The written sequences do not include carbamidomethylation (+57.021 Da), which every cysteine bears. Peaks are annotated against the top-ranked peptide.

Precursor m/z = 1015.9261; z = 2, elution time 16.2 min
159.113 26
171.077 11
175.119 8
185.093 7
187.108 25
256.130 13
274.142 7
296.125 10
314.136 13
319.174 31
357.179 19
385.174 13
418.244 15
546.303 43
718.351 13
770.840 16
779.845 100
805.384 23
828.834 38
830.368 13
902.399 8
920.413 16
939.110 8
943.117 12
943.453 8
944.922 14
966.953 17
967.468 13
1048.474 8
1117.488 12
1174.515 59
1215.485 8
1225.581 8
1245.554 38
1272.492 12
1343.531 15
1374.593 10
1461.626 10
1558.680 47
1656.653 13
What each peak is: 175.119: y1, 319.174: y3, 418.244: y4, 546.303: y6, 718.351: y8, 805.384: y9, 920.413: y10, 1048.474: y11, 1272.492: y13, 1343.531: y14, 1656.653: y17, 828.834: y17++, 187.108: b2, 274.142: b3, 902.399: y10-H2O, 1117.488: y12-H3PO4, 1174.515: y13-H3PO4, 1245.554: y14-H3PO4, 1374.593: y15-H3PO4, 1461.626: y16-H3PO4, 1558.680: y17-H3PO4, 779.845: y17-H3PO4++, 830.368: y18-H3PO4++, 256.130: b3-H2O, 357.179: b4-H2O, 159.113: a2, 185.093: internal-PS, 296.125: internal-PSE-H2O, 314.136: internal-PSE, 385.174: internal-PSEA
Top candidate: SVSTPSEAGS[+79.9663]QDSGDGAVGSR - 99%
PTMs: phosphorylation on S10; Chemical formula: C75H124N25O39P; Share of listed intensity explained: 85%; Backbone bonds with an ion: 13 of 20; From protein: Cytoplasmic dynein 1 intermediate chain 2 (Dync1i2, O88487); Residues: 86-106; Residues whose order the peaks leave open: S1-V2, P5-E7, G9-S10, G14-D15, G16-A17, G19-S20

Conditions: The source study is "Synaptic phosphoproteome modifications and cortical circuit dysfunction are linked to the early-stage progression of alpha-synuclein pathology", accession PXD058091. The sample was sourced from Mus musculus. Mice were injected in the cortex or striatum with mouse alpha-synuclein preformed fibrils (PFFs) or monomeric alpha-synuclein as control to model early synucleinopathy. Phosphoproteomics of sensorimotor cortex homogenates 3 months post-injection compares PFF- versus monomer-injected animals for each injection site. Conditions of this sample: strain: C57; material: sensorimotor cortex homogenate; treatment: alpha-synuclein preformed fibrils; time: 3 months post-injection; extract: phosphopeptide enrichment (PolyMAC). Protease for the digest: trypsin. Fragmentation by HCD; spectra measured on Orbitrap Fusion Lumos.